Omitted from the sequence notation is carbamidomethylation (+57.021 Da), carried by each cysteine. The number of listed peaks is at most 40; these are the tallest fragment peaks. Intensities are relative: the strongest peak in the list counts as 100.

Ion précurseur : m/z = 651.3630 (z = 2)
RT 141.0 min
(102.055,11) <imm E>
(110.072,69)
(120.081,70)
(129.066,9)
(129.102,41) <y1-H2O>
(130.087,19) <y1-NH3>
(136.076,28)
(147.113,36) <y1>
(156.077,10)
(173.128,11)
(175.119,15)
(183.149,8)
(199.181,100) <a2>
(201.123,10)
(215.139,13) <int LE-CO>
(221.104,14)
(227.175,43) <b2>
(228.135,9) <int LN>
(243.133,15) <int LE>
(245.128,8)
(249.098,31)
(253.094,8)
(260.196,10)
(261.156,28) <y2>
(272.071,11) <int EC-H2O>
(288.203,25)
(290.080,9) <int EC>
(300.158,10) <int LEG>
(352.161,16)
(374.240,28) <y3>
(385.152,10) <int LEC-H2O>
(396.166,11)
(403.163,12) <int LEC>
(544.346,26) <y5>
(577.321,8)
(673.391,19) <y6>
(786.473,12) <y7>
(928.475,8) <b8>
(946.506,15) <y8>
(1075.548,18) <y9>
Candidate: LLECLEGILNK [confident, 99%]
Mods: only the fixed ones; Calculated mass: 1300.7061 Da; Error: +4.1 ppm; Matched intensity: 58%; Source protein: AP-2 complex subunit alpha (apa-2, Q22601)

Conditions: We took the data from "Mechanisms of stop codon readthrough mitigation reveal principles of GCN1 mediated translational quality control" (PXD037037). Species listed for the study: Caenorhabditis elegans and Homo sapiens. Proteolysis: trypsin. Tandem mass spectra were obtained on Q Exactive HF by means of HCD fragmentation.